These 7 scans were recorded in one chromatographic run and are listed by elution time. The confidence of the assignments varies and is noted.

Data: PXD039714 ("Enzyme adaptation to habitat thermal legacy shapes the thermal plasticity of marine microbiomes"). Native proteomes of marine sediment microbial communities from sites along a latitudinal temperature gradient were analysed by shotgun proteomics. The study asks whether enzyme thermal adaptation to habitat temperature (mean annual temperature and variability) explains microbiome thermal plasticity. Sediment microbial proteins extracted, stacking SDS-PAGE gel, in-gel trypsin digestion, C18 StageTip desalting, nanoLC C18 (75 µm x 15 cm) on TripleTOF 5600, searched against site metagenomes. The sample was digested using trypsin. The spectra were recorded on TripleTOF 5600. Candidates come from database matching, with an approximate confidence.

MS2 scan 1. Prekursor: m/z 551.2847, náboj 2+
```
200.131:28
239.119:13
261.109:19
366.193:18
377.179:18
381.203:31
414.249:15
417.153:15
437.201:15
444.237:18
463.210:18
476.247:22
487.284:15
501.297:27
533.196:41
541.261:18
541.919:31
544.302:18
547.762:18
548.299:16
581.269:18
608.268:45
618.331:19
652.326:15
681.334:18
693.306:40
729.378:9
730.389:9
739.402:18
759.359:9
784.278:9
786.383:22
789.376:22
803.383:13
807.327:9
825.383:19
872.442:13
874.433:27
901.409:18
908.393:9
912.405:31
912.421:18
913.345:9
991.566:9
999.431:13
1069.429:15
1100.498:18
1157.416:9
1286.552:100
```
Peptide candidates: no reliable match

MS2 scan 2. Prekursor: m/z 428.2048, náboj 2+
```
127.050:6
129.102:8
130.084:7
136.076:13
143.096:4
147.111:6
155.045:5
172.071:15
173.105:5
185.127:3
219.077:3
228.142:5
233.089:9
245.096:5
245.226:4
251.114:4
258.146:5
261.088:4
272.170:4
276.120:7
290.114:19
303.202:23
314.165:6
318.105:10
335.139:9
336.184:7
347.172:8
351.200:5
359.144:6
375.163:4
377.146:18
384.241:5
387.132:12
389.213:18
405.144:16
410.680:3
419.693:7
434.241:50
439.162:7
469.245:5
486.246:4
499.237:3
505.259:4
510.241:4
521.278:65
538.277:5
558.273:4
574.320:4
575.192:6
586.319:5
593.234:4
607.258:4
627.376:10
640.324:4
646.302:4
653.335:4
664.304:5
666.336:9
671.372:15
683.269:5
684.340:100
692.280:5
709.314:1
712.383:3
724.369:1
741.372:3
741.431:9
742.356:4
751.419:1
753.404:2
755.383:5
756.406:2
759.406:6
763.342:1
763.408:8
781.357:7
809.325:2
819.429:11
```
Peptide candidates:
- GNYSMGVK 80%
- another sequence or form 20%
Peak identities: 129.102: y1-H2O+, 130.084: y1-NH3+, 136.076: immonium Y, 147.111: y1+, 155.045: b2-NH3+, 172.071: b2+, 303.202: y3+, 318.105: b3-NH3+, 335.139: b3+, 405.144: b4-NH3+, 419.693: parent-NH3++, 434.241: y4+, 439.162: int YSMG, 521.278: y5+, 666.336: y6-H2O+, 684.340: y6+, 692.280: b7-NH3+, 781.357: y7-NH3+

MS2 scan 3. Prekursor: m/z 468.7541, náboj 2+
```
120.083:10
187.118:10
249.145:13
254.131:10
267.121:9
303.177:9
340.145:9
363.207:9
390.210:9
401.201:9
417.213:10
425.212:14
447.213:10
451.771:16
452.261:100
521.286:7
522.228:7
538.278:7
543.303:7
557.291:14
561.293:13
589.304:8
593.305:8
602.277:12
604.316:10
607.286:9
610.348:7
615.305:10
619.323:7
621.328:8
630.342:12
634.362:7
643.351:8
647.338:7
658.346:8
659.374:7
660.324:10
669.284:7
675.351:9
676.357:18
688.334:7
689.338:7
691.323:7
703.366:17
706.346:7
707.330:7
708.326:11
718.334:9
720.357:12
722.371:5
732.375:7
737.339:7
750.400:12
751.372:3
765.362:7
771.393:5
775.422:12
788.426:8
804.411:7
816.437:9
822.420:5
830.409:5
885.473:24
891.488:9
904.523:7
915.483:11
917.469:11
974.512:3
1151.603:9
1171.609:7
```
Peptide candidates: unidentified

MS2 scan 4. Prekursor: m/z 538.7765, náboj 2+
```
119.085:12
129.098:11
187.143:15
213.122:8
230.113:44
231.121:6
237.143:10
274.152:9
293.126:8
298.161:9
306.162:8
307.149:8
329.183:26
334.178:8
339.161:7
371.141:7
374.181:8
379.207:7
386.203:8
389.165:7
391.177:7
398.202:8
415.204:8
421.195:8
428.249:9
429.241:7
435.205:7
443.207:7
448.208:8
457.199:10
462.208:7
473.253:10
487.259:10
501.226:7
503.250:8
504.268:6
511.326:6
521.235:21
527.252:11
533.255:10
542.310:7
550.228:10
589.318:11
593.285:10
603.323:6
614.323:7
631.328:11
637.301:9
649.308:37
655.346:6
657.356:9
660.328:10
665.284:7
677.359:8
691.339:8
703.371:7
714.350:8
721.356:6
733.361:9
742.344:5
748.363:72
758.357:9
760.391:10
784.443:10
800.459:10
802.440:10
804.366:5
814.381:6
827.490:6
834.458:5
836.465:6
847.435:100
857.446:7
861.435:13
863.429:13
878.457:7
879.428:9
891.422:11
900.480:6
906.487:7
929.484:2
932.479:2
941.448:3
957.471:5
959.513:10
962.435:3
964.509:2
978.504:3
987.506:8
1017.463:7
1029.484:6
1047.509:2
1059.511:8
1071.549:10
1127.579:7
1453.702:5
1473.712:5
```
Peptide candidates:
- TQVVVDEMR 85%
- another sequence or form 15%
Mods: none
Formula: C44H77N13O16S
Calculated monoisotopic mass: 1075.5332 Da
Mass error: +4.9 ppm
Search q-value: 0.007
Peak identities: 230.113: b2+, 306.162: y2+, 329.183: b3+, 428.249: b4+, 435.205: y3+, 550.228: y4+, 649.308: y5+, 748.363: y6+, 847.435: y7+, 957.471: y8-H2O+

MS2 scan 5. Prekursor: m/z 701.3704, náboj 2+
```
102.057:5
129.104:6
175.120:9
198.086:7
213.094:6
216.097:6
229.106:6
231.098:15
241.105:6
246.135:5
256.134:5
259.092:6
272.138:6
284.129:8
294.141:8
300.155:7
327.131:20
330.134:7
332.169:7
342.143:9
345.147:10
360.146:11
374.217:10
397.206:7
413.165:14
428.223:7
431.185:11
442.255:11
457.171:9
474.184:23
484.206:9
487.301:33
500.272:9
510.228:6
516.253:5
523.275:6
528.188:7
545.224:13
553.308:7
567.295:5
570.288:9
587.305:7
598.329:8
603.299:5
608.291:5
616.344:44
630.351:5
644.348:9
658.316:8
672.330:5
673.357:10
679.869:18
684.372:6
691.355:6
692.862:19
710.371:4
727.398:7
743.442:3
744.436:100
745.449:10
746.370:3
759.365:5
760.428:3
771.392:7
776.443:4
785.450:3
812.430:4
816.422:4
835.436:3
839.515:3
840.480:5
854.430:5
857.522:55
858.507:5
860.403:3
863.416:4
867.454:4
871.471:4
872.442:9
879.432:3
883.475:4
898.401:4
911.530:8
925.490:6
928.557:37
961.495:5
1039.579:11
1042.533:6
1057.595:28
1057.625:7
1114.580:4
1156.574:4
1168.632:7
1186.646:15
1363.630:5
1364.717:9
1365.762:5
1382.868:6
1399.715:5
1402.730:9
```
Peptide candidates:
- QSEEAIAAAEVRK 90%
Mods: none
Formula: C58H100N18O22
Calculated monoisotopic mass: 1400.7260 Da
Mass error: +0.2 ppm
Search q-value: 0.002
Peak identities: 198.086: b2-H2O+, 216.097: b2+, 300.155: int AEV, 327.131: b3-H2O+, 345.147: b3+, 474.184: b4+, 528.188: b5-NH3+, 545.224: b5+, 658.316: b6+, 692.862: parent-NH3++, 727.398: y7-NH3+, 744.436: y7+, 839.515: y8-H2O+, 840.480: y8-NH3+, 857.522: y8+, 911.530: y9-NH3+, 928.557: y9+, 1039.579: y10-H2O+, 1057.595: y10+, 1168.632: y11-H2O+, 1186.646: y11+

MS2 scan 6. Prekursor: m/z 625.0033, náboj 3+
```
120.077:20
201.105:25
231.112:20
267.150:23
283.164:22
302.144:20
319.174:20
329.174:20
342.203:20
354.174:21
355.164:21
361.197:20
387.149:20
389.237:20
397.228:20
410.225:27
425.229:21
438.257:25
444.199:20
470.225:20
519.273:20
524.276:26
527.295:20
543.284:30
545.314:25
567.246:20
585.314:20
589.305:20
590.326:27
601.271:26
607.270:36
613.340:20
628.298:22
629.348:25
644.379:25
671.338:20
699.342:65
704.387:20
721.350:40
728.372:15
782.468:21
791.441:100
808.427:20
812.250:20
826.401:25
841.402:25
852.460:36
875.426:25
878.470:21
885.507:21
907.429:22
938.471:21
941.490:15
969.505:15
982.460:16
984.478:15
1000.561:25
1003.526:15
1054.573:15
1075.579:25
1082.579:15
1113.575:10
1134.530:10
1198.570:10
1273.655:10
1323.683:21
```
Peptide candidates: unknown

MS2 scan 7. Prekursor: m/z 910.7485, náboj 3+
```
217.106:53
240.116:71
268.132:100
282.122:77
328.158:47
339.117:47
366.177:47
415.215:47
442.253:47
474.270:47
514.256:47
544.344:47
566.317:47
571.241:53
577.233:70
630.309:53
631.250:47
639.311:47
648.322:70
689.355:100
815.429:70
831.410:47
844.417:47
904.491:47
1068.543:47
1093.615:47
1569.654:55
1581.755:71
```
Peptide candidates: no confident match